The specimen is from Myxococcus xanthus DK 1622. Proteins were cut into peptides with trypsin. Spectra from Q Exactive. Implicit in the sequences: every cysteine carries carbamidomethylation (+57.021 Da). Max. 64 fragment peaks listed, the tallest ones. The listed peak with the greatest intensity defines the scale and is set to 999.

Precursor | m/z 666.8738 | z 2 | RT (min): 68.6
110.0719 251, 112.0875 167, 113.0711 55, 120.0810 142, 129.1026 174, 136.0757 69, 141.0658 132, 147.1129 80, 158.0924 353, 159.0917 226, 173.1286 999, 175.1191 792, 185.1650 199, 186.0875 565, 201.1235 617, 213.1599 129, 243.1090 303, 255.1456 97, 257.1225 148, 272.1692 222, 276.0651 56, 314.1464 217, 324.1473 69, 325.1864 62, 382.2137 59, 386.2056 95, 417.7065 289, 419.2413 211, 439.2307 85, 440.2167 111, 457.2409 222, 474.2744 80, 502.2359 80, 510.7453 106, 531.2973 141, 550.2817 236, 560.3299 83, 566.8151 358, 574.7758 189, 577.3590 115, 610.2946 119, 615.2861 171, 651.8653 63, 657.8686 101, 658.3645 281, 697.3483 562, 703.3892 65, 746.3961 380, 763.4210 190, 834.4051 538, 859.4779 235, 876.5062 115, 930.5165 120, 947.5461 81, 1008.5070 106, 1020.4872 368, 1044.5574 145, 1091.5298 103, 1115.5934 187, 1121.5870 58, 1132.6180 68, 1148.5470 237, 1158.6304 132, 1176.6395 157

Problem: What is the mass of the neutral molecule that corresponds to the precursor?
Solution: The calculation (m/z − 1.00728) × 2 returns 1331.733 Da.

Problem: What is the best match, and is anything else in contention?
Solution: SIANALGEVFRR (prob. 99%)

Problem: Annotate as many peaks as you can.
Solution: Imm-R-NH3 = 112.09 | Imm-F = 120.08 | y1-NH3 = 158.09 | a2 = 173.13 | y1 = 175.12 | b2 = 201.12 | ANA internal = 257.12 | y6++ = 382.21 | b4 = 386.21 | b5-H2O = 439.23 | b5-NH3 = 440.22 | b5 = 457.24 | y8++ = 474.27 | y9++ = 531.30 | y4-NH3 = 560.33 | y10++ = 566.82 | y4 = 577.36 | precursor-H2O++ = 657.87 | precursor-NH3++ = 658.36 | y6-NH3 = 746.40 | y6 = 763.42 | y7-NH3 = 859.48 | y7 = 876.51 | y8-NH3 = 930.52 | y8 = 947.55 | y9-NH3 = 1044.56 | y10-NH3 = 1115.59 | y10 = 1132.62 | b11 = 1158.63
Probably co-isolated: NAGAWHFMFPR (2+), giving b2 = 186.09 | b3 = 243.11 | b4 = 314.15 | y3 = 419.24 | y4 = 550.28 | y5 = 697.35 | y6 = 834.41 | y7 = 1020.49 | y8 = 1091.53 | y9 = 1148.55